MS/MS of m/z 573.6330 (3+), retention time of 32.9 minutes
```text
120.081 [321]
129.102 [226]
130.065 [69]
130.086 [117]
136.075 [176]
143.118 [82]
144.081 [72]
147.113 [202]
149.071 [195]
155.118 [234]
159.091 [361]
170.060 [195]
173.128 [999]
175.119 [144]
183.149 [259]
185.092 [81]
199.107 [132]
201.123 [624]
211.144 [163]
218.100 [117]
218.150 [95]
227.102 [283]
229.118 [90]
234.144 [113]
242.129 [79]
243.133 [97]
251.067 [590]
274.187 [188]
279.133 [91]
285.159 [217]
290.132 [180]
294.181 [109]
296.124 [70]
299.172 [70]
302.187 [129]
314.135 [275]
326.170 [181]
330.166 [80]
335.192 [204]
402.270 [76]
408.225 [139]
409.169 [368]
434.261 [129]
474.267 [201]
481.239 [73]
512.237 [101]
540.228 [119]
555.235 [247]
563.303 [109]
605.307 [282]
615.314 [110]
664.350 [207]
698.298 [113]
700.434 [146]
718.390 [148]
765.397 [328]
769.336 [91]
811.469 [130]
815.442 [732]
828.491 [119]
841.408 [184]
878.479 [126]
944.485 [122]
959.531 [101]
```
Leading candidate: [+26.0157]-FKPESPEITTEVTSK
Conf.: 85%
Other candidates: none close
Calculated monoisotopic mass: 1717.8774 Da; Precursor error: -0.2 ppm; Bond coverage: 10 of 14; Neutral mass: 1717.877 Da; Order not fixed by the main ion series: F1-K2, P3-S5, P6-E7
Ions assigned:
```text
120.081 [321] [Imm-F]
129.102 [226] [y1-H2O]
130.065 [69] [none]
130.086 [117] [y1-NH3]
136.075 [176] [none]
143.118 [82] [none]
144.081 [72] [none]
147.113 [202] [y1]
149.071 [195] [none]
155.118 [234] [none]
159.091 [361] [none]
170.060 [195] [none]
173.128 [999] [none]
175.119 [144] [none]
183.149 [259] [none]
185.092 [81] [none]
199.107 [132] [none]
201.123 [624] [none]
211.144 [163] [none]
218.100 [117] [none]
218.150 [95] [none]
227.102 [283] [none]
229.118 [90] [none]
234.144 [113] [y2]
242.129 [79] [none]
243.133 [97] [none]
251.067 [590] [none]
274.187 [188] [none]
279.133 [91] [none]
285.159 [217] [b2-NH3]
290.132 [180] [none]
294.181 [109] [none]
296.124 [70] [int. PES-H2O]
299.172 [70] [none]
302.187 [129] [b2]
314.135 [275] [int. PES]
326.170 [181] [none]
330.166 [80] [int. TEV]
335.192 [204] [y3]
402.270 [76] [none]
408.225 [139] [none]
409.169 [368] [none]
434.261 [129] [y4]
474.267 [201] [none]
481.239 [73] [none]
512.237 [101] [none]
540.228 [119] [int. PESPE]
555.235 [247] [none]
563.303 [109] [y5]
605.307 [282] [none]
615.314 [110] [b5]
664.350 [207] [y6]
698.298 [113] [none]
700.434 [146] [none]
718.390 [148] [none]
765.397 [328] [y7]
769.336 [91] [none]
811.469 [130] [none]
815.442 [732] [none]
828.491 [119] [none]
841.408 [184] [b7]
878.479 [126] [y8]
944.485 [122] [none]
959.531 [101] [none]
```

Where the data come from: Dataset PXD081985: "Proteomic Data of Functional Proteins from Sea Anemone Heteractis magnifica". Conditions of this sample: organism: Heteractis magnifica; material: tentacle tissue. Digestion: trypsin. The instrument was Q Exactive, and the fragmentation method was HCD.